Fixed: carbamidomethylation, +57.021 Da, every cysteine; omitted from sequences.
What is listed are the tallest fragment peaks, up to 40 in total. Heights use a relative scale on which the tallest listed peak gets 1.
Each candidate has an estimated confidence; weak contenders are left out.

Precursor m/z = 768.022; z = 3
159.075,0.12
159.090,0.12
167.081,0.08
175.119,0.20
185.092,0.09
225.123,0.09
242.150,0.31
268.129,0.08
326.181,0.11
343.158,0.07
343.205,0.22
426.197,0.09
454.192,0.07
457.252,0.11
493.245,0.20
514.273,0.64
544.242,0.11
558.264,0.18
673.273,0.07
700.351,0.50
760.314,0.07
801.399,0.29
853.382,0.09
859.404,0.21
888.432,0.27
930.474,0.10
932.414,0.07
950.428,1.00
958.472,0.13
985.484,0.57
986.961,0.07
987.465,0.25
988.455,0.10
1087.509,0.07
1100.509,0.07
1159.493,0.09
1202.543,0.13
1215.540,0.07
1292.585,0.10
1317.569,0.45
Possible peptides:
#1 ASGDARPGFVEDDPSTWGNPAR (0.99)
Molecular formula: C98H144N30O35
Calculated monoisotopic mass: 2301.0410 Da
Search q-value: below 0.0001
Species: Ruegeria pomeroyi
Observed mass: 2301.044 Da
Peak assignments: 159.075 is b2, 159.090 is immonium W, 167.081 is PS-H2O internal, 175.119 is y1, 185.092 is PS internal, 326.181 is y3-NH3, 343.205 is y3, 457.252 is y4, 493.245 is y9 2+, 514.273 is y5, 558.264 is b6, 700.351 is y6, 801.399 is y7, 859.404 is b9, 888.432 is y8, 930.474 is a10, 958.472 is b10, 985.484 is y9, 1087.509 is b11, 1100.509 is y10, 1202.543 is b12, 1215.540 is y11, 1317.569 is b13

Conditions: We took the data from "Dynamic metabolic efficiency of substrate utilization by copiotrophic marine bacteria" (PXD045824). Species in the dataset: Alteromonas macleodii and Ruegeria pomeroyi DSS-3. Sample details: strain: DSS-3; material: cells; medium: acetate. Digestion: trypsin. Spectra were acquired on Orbitrap Fusion.